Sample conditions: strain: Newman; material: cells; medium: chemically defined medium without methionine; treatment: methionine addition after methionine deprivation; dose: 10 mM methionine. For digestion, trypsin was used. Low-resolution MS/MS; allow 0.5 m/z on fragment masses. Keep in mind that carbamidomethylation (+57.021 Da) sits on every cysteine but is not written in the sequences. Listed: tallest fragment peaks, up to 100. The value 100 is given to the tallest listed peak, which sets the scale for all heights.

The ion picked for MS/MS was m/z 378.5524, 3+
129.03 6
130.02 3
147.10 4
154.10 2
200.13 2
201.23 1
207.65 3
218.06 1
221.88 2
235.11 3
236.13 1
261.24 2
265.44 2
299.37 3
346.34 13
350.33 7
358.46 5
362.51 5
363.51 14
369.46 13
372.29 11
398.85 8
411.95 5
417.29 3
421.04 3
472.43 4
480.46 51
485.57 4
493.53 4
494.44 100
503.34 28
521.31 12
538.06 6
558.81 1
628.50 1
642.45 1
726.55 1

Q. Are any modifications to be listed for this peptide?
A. None.

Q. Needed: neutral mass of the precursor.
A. 1132.635 Da, i.e. (m/z − 1.00728) × 3.

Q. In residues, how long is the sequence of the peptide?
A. The peptide is 9 residues long.

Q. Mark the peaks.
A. 147.10 (y1); 363.51 (b6-H2O++); 372.29 (b6++); 421.04 (b7++); 480.46 (y8-H2O++); 494.44 (b8++); 642.45 (b5)

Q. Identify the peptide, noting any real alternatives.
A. RRESLTPFK, 98%

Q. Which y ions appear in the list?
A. y1.

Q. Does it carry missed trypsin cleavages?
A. 2 missed, following R1 and R2.